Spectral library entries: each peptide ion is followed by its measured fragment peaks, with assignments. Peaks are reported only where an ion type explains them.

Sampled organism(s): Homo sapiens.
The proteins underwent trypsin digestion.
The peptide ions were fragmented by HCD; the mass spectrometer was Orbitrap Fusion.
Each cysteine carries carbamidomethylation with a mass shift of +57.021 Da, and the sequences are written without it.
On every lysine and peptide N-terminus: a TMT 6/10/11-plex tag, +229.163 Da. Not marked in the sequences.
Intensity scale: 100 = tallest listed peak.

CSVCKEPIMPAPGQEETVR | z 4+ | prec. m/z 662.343
169.097/10% [int PA]
175.119/12% [y1]
230.170/23% [whole tag]
458.230/49% [y8²⁺]
547.299/17% [b5²⁺]
576.303/10% [b3]
611.821/66% [b6²⁺]
660.346/26% [b7²⁺]
716.889/100% [b8²⁺]
782.409/62% [b9²⁺]
818.403/40% [y7]
866.455/27% [b11²⁺]
915.449/93% [y8]
986.489/12% [y9]
1083.543/50% [y10]
How sure: 99%

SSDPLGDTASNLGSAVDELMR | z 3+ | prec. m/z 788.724
175.119/10% [y1]
202.083/5% [int SN]
230.170/7% [whole tag]
419.243/5% [y3]
519.261/53% [b3]
548.287/18% [y4]
616.314/19% [b4]
663.313/16% [y5]
701.401/6% [a5]
729.399/46% [b5]
762.381/17% [y6]
786.420/21% [b6]
833.419/17% [y7]
901.446/37% [b7]
920.452/23% [y8]
959.468/6% [y9-H2O]
977.473/100% [y9]
984.482/8% [b8-H2O]
1002.499/12% [b8]
1073.535/10% [b9]
1090.556/16% [y10]
1142.552/7% [b10-H2O]
1160.566/6% [b10]
1204.601/12% [y11]
1274.605/16% [b11]
1291.629/17% [y12]
How sure: 99%

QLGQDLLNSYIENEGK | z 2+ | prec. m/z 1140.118
230.170/54% [whole tag]
330.234/15% [a1]
358.229/59% [b1]
376.275/17% [y1]
433.297/46% [y2]
443.318/7% [a2]
471.312/31% [b2]
528.334/15% [b3]
562.341/15% [y3]
628.397/7% [a4]
656.394/19% [b4]
676.383/37% [y4]
771.420/89% [b5]
805.426/41% [y5]
884.504/40% [b6]
918.510/28% [y6]
969.596/7% [a7]
997.588/37% [b7]
1081.573/23% [y7]
1111.631/23% [b8]
1131.111/31% [p-H2O²⁺]
1131.607/100% [p-NH3²⁺]
1168.603/31% [y8]
1198.662/18% [b9]
1282.648/38% [y9]
1333.739/6% [a10]
1343.710/8% [b10-H2O]
1361.726/16% [b10]
1395.732/26% [y10]
1474.814/19% [b11]
1508.818/36% [y11]
1603.857/13% [b12]
1623.832/14% [y12]
1808.925/18% [y14]
1846.939/12% [b14]
1921.999/17% [y15]
How sure: 99%

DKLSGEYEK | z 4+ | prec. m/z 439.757
102.055/15% [immonium E]
136.076/81% [immonium Y]
230.170/18% [whole tag]
244.157/8% [y2-H2O²⁺]
345.197/6% [b1]
351.731/11% [b2²⁺]
376.276/80% [y1]
408.273/13% [b3²⁺]
442.784/7% [b4-H2O²⁺]
451.789/21% [b4²⁺]
480.300/45% [b5²⁺]
487.308/28% [y2-H2O]
505.319/56% [y2]
544.821/100% [b6²⁺]
626.353/9% [b7²⁺]
668.382/12% [y3]
How sure: 99%